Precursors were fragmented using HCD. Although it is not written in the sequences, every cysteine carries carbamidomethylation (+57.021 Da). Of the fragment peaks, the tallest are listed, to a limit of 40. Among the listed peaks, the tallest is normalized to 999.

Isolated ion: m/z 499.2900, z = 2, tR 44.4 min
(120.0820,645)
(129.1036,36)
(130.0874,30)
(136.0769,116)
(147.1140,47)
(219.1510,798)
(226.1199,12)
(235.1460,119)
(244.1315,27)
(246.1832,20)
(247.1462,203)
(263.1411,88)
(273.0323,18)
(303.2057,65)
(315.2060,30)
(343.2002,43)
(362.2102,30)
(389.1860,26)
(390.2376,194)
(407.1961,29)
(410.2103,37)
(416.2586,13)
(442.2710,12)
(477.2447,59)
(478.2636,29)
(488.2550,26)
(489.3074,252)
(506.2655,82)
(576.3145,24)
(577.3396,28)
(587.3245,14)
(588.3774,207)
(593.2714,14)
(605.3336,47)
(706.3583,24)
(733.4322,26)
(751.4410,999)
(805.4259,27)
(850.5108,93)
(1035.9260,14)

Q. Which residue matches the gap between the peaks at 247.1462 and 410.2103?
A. Here the gap is 163.0641, a match for tyrosine (Y) with its residue mass of 163.0633.

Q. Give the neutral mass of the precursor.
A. M = (m/z − 1.00728) × 2 = 996.565 Da.

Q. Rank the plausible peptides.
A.
1. FVYVVSGVK [0.90]

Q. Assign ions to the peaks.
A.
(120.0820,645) [immonium F]
(129.1036,36) [y1-H2O]
(130.0874,30) [y1-NH3]
(136.0769,116) [immonium Y]
(147.1140,47) [y1]
(219.1510,798) [a2]
(226.1199,12) [int(VSG-H2O)]
(235.1460,119) [int(VY-CO)]
(244.1315,27) [int(VSG)]
(246.1832,20) [y2]
(247.1462,203) [b2]
(263.1411,88) [int(VY)]
(273.0323,18) [?]
(303.2057,65) [y3]
(315.2060,30) [?]
(343.2002,43) [int(VVSG)]
(362.2102,30) [int(VYV)]
(389.1860,26) [?]
(390.2376,194) [y4]
(407.1961,29) [?]
(410.2103,37) [b3]
(416.2586,13) [?]
(442.2710,12) [?]
(477.2447,59) [?]
(478.2636,29) [?]
(488.2550,26) [?]
(489.3074,252) [y5]
(506.2655,82) [?]
(576.3145,24) [?]
(577.3396,28) [?]
(587.3245,14) [?]
(588.3774,207) [y6]
(593.2714,14) [?]
(605.3336,47) [?]
(706.3583,24) [?]
(733.4322,26) [y7-H2O]
(751.4410,999) [y7]
(805.4259,27) [?]
(850.5108,93) [y8]
(1035.9260,14) [?]

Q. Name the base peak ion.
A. It is y7 at m/z 751.4410: the last 7 residues (YVVSGVK), charge 1+.